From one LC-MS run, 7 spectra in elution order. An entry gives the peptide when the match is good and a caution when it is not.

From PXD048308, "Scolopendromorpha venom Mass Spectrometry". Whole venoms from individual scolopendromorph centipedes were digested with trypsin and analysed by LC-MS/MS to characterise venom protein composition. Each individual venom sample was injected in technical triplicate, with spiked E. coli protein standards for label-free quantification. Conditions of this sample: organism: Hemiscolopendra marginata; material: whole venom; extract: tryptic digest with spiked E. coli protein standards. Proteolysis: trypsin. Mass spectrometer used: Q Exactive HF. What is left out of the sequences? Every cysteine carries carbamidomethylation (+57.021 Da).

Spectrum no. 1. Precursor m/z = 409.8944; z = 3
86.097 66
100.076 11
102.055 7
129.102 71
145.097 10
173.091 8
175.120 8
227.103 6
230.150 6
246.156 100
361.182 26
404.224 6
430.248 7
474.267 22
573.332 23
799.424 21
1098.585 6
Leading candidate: ATKQPEVIDAR
Estimated probability: 99%
Modified residues: none
Formula: C52H90N16O18
Monoisotopic mass: 1226.6619 Da
Share of listed intensity explained: 76%
Matched peaks:
175.120  y1
246.156  y2
361.182  y3
474.267  y4
573.332  y5
799.424  y7
173.091  b2
145.097  a2
404.224  precursor-NH3³⁺
227.103  internal PE
230.150  internal TK
86.097  imm. L/I
102.055  imm. E

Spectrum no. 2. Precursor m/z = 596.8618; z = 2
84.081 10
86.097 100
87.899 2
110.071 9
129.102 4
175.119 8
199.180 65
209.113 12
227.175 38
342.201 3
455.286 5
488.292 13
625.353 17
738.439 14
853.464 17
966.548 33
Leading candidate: LILDLHNKAR
Estimated probability: 99%
Modified residues: none
Formula: C53H93N17O14
Monoisotopic mass: 1191.7088 Da
Share of listed intensity explained: 95%
Matched peaks:
175.119  y1
488.292  y4
625.353  y5
738.439  y6
853.464  y7
966.548  y8
227.175  b2
455.286  b4
199.180  a2
342.201  internal ILD
84.081  imm. K-NH3
86.097  imm. L/I
110.071  imm. H

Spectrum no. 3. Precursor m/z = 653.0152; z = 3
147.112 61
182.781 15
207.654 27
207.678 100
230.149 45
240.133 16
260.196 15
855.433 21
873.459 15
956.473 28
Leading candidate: TKEKSDAIKTTFDTMLK
Estimated probability: 90%
Modified residues: none
Formula: C85H145N21O29S
Monoisotopic mass: 1956.0238 Da
Share of listed intensity explained: 54%
Matched peaks:
147.112  y1
260.196  y2
855.433  y7
956.473  y8
230.149  b2
873.459  b8

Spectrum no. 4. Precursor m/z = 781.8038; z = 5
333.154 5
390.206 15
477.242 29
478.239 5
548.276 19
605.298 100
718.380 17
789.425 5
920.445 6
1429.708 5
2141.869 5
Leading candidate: ANFIRPGKRPQSSTCPSIFVNEKGDVVMAIGASGGTR
Estimated probability: 60%
Matched peaks:
390.206  y4
477.242  y5
548.276  y6
605.298  y7
718.380  y8
789.425  y9
920.445  y10
333.154  b3

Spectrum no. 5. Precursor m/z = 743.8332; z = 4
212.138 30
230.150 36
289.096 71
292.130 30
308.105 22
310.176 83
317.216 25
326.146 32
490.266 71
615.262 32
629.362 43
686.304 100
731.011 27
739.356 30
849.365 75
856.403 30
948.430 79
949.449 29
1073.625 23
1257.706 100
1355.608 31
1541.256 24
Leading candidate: KADDGQAYVFCQYAPGGNYQDQSVYK
Estimated probability: 90%
Modified residues: only the fixed ones
Formula: C131H186N34O44S
Monoisotopic mass: 2971.3083 Da
Share of listed intensity explained: 51%
Matched peaks:
310.176  y2
739.356  y6
1355.608  y12
615.262  b6
686.304  b7
849.365  b8
948.430  b9
289.096  internal CQ
308.105  internal FC

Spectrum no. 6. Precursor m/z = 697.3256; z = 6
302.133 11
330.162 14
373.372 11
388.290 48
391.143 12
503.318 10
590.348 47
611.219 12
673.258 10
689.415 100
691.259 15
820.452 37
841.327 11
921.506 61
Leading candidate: CTFSDMVNKGSNHFESTVTIDMKDNSPSQTMVSDIKK
Estimated probability: 60%
Matched peaks:
388.290  y3
503.318  y4
590.348  y5
689.415  y6
820.452  y7
921.506  y8
611.219  b5
841.327  b7
391.143  b3-H2O
302.133  internal VSD

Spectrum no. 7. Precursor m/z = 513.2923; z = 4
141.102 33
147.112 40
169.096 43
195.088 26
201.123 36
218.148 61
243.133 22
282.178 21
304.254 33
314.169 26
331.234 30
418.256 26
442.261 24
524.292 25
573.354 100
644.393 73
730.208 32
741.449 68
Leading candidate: HGKLPWKDLFSPAIELAK
Estimated probability: 90%
Modified residues: none
Formula: C98H152N24O24
Monoisotopic mass: 2049.1411 Da
Share of listed intensity explained: 88%
Matched peaks:
147.112  y1
218.148  y2
331.234  y3
573.354  y5
644.393  y6
741.449  y7
195.088  b2
201.123  y2-NH3
442.261  y4-H2O
418.256  b4-H2O
141.102  internal PA-CO
169.096  internal PA
243.133  internal IE
282.178  internal PAI
314.169  internal AIE